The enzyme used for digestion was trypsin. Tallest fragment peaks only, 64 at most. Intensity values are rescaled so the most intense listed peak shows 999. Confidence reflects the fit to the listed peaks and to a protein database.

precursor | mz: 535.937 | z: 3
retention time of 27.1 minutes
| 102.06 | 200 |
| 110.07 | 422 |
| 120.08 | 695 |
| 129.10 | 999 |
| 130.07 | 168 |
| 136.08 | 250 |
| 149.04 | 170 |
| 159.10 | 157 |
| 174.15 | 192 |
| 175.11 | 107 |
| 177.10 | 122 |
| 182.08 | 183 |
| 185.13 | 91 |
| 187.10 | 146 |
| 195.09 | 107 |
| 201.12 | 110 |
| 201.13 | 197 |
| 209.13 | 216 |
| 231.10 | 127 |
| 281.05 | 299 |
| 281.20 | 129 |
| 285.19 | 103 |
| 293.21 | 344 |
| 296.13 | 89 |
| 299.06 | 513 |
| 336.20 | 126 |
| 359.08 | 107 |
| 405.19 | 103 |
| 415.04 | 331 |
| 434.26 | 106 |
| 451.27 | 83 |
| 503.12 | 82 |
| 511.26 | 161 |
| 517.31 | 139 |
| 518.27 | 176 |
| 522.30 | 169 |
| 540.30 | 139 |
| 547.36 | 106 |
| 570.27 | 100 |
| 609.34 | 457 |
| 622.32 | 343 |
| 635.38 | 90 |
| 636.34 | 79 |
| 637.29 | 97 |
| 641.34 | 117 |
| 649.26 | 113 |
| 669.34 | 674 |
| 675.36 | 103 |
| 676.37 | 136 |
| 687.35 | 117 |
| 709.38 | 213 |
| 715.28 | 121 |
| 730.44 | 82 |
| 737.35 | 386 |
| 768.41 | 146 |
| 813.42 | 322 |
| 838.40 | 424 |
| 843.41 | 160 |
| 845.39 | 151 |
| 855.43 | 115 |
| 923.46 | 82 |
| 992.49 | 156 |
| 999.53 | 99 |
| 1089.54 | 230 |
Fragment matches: y4 434.26, y6 622.32, y7 737.35, y8 838.40, b3 336.20, b5 540.30, b6 669.34, b7 768.41, a6 641.34, imm. E 102.06, imm. H 110.07, imm. F 120.08
Interpretation: HVVFGEVTDGMSTVK
Estimated confidence: confident
PTMs: none; Monoisotopic mass: 1604.7868 Da; Explained intensity: 29%; Observed mass: 1604.789 Da; Residues the ladder does not order: H1-V3, F4-G5, G10-M11, S12-K15